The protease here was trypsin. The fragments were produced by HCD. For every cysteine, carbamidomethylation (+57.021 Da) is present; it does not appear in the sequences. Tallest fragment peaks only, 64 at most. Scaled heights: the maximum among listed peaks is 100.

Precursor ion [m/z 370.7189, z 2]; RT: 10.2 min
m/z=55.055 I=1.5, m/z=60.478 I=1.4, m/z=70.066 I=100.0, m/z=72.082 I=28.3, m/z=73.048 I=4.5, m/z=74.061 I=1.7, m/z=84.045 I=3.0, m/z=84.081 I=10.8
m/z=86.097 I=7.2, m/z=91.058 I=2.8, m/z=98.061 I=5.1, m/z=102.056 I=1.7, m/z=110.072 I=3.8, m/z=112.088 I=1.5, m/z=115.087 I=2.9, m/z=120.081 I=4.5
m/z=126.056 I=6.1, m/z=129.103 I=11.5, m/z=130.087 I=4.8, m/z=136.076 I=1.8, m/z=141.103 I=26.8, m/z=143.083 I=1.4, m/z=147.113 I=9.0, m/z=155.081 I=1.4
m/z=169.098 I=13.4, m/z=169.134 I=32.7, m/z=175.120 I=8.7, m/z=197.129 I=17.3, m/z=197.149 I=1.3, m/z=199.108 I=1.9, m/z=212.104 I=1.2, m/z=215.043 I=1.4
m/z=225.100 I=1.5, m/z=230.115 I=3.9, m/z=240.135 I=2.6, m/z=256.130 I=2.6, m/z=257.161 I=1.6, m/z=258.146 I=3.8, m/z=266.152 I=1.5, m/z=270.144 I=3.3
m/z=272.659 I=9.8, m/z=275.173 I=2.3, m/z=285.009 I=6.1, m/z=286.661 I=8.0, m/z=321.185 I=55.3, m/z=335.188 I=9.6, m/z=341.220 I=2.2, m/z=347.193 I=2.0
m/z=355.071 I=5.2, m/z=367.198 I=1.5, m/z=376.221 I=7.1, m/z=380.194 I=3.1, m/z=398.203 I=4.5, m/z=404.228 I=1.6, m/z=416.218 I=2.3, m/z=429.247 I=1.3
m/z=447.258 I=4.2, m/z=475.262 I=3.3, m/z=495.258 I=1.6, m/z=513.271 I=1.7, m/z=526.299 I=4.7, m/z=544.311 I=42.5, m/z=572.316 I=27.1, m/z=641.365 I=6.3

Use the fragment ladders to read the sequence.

The uncharged mass of the precursor at m/z 370.7189 (2+) is 739.423 Da.

y series read C-terminus first; origin at water plus a proton (19.018):
y1 147.113: +128.095 = K
y2 275.173: +128.060 = Q
y3 376.221: +101.048 = T
y4 447.258: +71.037 = A
y5 544.311: +97.053 = P
y6 641.365: +97.054 = P
Remainder from the last y ion to MH+: 99.07 = V

It matches VPPATQK, which is 739.423 Da by calculation.

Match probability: 0.99
Fragment annotation:
mz,ion
70.066,imm P
72.082,imm V
74.061,imm T
84.045,imm Q-NH3
84.081,imm K-NH3
129.103,y1-H2O
130.087,y1-NH3
141.103,PA-CO internal
147.113,y1
169.098,PA internal
169.134,a2
197.129,b2
212.104,TQ-H2O internal
230.115,TQ internal
257.161,y2-H2O
258.146,y2-NH3
266.152,PPA internal
270.144,PAT internal
272.659,y5^2+
275.173,y2
321.185,y6^2+
367.198,PPAT internal
376.221,y3
398.203,PATQ internal
429.247,y4-H2O
447.258,y4
495.258,PPATQ internal
526.299,y5-H2O
544.311,y5
641.365,y6